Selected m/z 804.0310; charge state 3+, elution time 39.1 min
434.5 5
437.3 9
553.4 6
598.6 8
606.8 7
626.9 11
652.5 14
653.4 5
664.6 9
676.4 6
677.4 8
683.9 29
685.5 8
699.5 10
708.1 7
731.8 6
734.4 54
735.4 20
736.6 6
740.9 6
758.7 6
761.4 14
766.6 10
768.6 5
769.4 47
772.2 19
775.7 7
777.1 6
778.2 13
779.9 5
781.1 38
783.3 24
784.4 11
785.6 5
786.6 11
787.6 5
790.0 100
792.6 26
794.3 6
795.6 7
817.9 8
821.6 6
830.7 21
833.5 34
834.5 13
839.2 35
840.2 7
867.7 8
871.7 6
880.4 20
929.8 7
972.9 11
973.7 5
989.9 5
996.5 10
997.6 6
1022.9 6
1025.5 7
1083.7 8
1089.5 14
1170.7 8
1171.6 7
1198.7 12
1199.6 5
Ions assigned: 677.4 -> y6; 734.4 -> y7; 833.5 -> y8; 996.5 -> y9; 1083.7 -> y10; 1198.7 -> y11; 685.5 -> y12++; 778.2 -> y14++; 553.4 -> b5; 652.5 -> b6; 606.8 -> b11++; 664.6 -> b12++; 708.1 -> b13++; 839.2 -> b15++; 867.7 -> b16++; 683.9 -> b19+++; 676.4 -> y12-H2O++; 653.4 -> b6 M+1; 735.4 -> y7 M+1; 834.5 -> y8 M+1; 997.6 -> y9 M+1; 1199.6 -> y11 M+1
Suggested sequence: HQGVMVGM[+15.9949]GQK[+43.0058]DSYVGDEAQSK
Posterior probability: 80%
Other possibilities: HQGVM[+15.9949]VGMGQK[+43.0058]DSYVGDEAQSK 10%
Too few site-determining ions to place the modification firmly.
Precursor neutral mass: 2409.071 Da

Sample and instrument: The analysed material came from Mus musculus. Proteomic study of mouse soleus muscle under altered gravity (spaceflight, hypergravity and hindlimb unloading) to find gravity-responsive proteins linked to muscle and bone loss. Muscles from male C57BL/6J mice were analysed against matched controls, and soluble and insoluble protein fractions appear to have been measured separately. Experimental condition: strain: C57BL/6J; material: soleus muscle; treatment: hindlimb unloading. Cleavage enzyme: trypsin. Which instrument? LTQ Orbitrap Elite. Expect fragment mass errors of up to 0.5 m/z.